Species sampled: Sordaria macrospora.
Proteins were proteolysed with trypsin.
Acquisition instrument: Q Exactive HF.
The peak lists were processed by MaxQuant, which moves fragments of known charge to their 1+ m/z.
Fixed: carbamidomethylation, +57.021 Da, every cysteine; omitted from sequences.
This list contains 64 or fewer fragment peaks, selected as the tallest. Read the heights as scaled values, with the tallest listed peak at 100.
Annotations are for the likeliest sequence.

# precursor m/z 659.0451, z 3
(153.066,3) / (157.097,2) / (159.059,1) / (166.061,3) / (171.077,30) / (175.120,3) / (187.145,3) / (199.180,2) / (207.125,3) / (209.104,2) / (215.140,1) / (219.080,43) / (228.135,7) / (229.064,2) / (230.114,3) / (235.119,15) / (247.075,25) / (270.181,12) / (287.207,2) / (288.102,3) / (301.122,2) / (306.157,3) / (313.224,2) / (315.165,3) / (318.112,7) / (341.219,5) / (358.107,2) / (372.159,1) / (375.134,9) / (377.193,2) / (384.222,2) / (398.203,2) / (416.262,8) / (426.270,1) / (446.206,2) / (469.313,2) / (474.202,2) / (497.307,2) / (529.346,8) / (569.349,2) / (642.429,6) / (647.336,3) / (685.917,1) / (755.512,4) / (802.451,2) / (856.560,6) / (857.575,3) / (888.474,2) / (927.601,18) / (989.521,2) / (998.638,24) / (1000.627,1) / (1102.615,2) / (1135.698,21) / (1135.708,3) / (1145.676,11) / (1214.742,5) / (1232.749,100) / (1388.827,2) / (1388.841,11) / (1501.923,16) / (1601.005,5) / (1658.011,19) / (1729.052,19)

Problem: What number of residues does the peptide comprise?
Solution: Residue count: 19.

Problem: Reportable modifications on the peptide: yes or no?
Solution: Yes. Modification(s): formylation on K7.

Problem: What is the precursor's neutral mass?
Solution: With 1.00728 as the proton mass, (m/z − 1.00728) × 3 = 1974.113 Da.

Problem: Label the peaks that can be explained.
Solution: 175.120 y1+, 416.262 y4+, 529.346 y5+, 642.429 y6+, 755.512 y7+, 856.560 y8+, 927.601 y9+, 998.638 y10+, 1135.698 y11+, 1232.749 y12+, 1388.841 y13+, 1501.923 y14+, 1601.005 y15+, 1658.011 y16+, 1729.052 y17+, 247.075 b2+, 318.112 b3+, 375.134 b4+, 474.202 b5+, 1214.742 y12-H2O+, 685.917 y13-H2O++, 229.064 b2-H2O+, 219.080 a2+, 446.206 a5+, 157.097 internal-GV, 187.145 internal-TL-CO, 207.125 internal-PH-CO, 209.104 internal-HA, 215.140 internal-TL, 228.135 internal-AGV, 235.119 internal-PH, 270.181 internal-LK[Formyl], 306.157 internal-PHA, 341.219 internal-AGVL, 377.193 internal-PHAA, 426.270 internal-GVLK[Formyl]

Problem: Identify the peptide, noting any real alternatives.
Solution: DMAGVLK[Formyl]PHAATLLIGAIR (0.90)